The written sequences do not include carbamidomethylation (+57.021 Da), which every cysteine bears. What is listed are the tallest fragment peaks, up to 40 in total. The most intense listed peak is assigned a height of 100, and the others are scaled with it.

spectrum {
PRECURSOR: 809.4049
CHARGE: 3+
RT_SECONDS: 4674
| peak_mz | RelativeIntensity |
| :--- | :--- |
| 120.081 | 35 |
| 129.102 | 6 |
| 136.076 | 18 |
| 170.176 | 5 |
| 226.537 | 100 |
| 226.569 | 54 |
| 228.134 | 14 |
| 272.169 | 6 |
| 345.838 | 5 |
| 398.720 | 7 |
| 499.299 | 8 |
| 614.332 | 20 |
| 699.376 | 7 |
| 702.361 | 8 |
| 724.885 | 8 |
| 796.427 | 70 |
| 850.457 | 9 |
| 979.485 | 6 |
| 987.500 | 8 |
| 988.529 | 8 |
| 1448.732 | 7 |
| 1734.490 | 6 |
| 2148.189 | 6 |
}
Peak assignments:
m/z 499.30: y5
m/z 699.38: y7
m/z 796.43: y8
m/z 398.72: y8 2+
m/z 228.13: b2
m/z 120.08: immonium F
m/z 136.08: immonium Y
Proposed peptide: LNLYTNGNETYTFVPAEPVGAR (confidence 60%)
Measured neutral mass: 2425.193 Da

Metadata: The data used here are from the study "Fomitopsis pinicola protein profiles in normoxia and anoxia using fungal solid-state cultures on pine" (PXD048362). The analysed material came from Fomitopsis pinicola. Enzyme: trypsin. The experiment used Orbitrap Exploris 480 as its mass spectrometer.